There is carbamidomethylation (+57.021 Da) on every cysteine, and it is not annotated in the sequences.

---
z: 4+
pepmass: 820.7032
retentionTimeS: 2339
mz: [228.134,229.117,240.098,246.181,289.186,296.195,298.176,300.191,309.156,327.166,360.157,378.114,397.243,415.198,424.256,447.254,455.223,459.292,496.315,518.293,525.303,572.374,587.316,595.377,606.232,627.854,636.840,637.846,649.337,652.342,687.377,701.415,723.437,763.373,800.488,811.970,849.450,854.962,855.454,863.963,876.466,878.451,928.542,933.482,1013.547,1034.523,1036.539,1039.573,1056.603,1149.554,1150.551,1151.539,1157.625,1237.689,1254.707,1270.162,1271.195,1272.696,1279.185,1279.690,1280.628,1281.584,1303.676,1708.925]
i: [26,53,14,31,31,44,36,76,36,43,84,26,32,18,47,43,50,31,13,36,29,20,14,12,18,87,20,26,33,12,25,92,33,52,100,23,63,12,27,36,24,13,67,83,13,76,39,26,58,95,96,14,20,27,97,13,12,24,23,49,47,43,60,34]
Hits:
1) VVTPVVQPTVVDTHVPTQQPTQQVELNVVK	90%
PTMs: none
Monoisotopic mass: 3278.7874 Da
Mass error: -1.1 ppm
Matched intensity: 47%
Bonds covered: 14 of 29
Protein match: HTH La-type RNA-binding domain-containing protein (NEZAVI_LOCUS5205, A0A9P0H3S8)
Taxon: Nezara viridula
Neutral mass: 3278.784 Da
Fragment assignments:
800.488 → y7
1254.707 → y11
701.415 → y6
627.854 → y11++
300.191 → b3
928.542 → y8
1056.603 → y9
455.223 → int PTQQ
1279.690 → y23++ isotope
424.256 → int PVVQ
296.195 → int PVV
327.166 → int QPT
298.176 → int VTP
309.156 → int QPT-H2O
1708.925 → y15
723.437 → b7
397.243 → b4
459.292 → y4
246.181 → y2
1237.689 → y11-NH3
1039.573 → y9-NH3
1279.185 → y23++
572.374 → y5
1013.547 → b19++
1270.162 → y23-H2O++
496.315 → b5
854.962 → y15++
595.377 → b6
Probable second peptide in the scan: LDMMDTGLNMAGTAAK (2+, m/z 820.38): b2 229.117, y3 289.186, b3 360.157, y5 447.254, y6 518.293, y8 763.373, y10 933.482, y11 1034.523, y12 1149.554

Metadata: Biological source: Nezara viridula. The sample was digested using trypsin. The spectra were recorded on Q Exactive Plus.